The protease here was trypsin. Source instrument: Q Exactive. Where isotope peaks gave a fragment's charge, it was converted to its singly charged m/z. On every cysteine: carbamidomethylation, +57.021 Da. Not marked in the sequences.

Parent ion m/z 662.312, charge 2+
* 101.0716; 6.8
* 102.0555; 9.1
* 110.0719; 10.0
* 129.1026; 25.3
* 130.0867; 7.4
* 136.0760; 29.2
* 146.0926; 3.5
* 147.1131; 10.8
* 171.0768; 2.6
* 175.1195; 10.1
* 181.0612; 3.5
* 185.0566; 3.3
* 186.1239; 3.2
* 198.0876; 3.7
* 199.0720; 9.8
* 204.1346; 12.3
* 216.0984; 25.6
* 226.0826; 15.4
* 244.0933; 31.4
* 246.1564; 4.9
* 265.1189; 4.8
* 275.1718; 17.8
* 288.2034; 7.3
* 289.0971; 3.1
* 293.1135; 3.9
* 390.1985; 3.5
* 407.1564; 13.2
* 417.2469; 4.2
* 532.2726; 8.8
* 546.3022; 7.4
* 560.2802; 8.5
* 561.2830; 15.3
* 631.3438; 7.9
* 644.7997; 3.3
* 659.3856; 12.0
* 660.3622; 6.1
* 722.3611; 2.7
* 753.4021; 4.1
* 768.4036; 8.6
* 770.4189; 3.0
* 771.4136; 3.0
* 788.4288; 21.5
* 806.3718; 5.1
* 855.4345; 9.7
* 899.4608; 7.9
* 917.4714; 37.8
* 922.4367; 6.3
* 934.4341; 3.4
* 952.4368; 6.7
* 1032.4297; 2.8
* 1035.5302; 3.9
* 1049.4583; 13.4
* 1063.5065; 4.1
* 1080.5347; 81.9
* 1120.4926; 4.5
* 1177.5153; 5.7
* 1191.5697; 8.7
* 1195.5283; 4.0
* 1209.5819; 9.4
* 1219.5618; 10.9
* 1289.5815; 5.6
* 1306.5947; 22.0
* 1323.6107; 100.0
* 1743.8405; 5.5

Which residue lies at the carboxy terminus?
The residue is lysine (K).

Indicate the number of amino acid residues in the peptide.
Residue count: 11.

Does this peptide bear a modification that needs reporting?
None.

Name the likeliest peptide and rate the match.
#1 NEYEELRDAGK (99%)

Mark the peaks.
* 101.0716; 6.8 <unknown>
* 102.0555; 9.1 <immonium E>
* 110.0719; 10.0 <unknown>
* 129.1026; 25.3 <y1-H2O>
* 130.0867; 7.4 <y1-NH3>
* 136.0760; 29.2 <immonium Y>
* 146.0926; 3.5 <unknown>
* 147.1131; 10.8 <y1>
* 171.0768; 2.6 <unknown>
* 175.1195; 10.1 <unknown>
* 181.0612; 3.5 <unknown>
* 185.0566; 3.3 <unknown>
* 186.1239; 3.2 <y2-H2O>
* 198.0876; 3.7 <unknown>
* 199.0720; 9.8 <unknown>
* 204.1346; 12.3 <y2>
* 216.0984; 25.6 <a2>
* 226.0826; 15.4 <b2-H2O>
* 244.0933; 31.4 <b2>
* 246.1564; 4.9 <unknown>
* 265.1189; 4.8 <int(EY-CO)>
* 275.1718; 17.8 <y3>
* 288.2034; 7.3 <unknown>
* 289.0971; 3.1 <unknown>
* 293.1135; 3.9 <int(EY)>
* 390.1985; 3.5 <y4>
* 407.1564; 13.2 <b3>
* 417.2469; 4.2 <unknown>
* 532.2726; 8.8 <unknown>
* 546.3022; 7.4 <y5>
* 560.2802; 8.5 <unknown>
* 561.2830; 15.3 <unknown>
* 631.3438; 7.9 <unknown>
* 644.7997; 3.3 <unknown>
* 659.3856; 12.0 <y6>
* 660.3622; 6.1 <unknown>
* 722.3611; 2.7 <unknown>
* 753.4021; 4.1 <unknown>
* 768.4036; 8.6 <unknown>
* 770.4189; 3.0 <y7-H2O>
* 771.4136; 3.0 <unknown>
* 788.4288; 21.5 <y7>
* 806.3718; 5.1 <unknown>
* 855.4345; 9.7 <unknown>
* 899.4608; 7.9 <y8-H2O>
* 917.4714; 37.8 <y8>
* 922.4367; 6.3 <unknown>
* 934.4341; 3.4 <b7>
* 952.4368; 6.7 <unknown>
* 1032.4297; 2.8 <b8-NH3>
* 1035.5302; 3.9 <unknown>
* 1049.4583; 13.4 <b8>
* 1063.5065; 4.1 <y9-NH3>
* 1080.5347; 81.9 <y9>
* 1120.4926; 4.5 <b9>
* 1177.5153; 5.7 <b10>
* 1191.5697; 8.7 <y10-H2O>
* 1195.5283; 4.0 <unknown>
* 1209.5819; 9.4 <y10>
* 1219.5618; 10.9 <unknown>
* 1289.5815; 5.6 <unknown>
* 1306.5947; 22.0 <unknown>
* 1323.6107; 100.0 <unknown>
* 1743.8405; 5.5 <unknown>

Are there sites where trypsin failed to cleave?
The sequence shows 1: after R7.

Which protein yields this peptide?
60S ribosomal protein L10, putative (Tb09.211.0110, Q38EC5), residues 179 to 189.

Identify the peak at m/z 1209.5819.
The ion y10 gives the peak at m/z 1209.5819; it corresponds to the last 10 residues (EYEELRDAGK), charge 1+.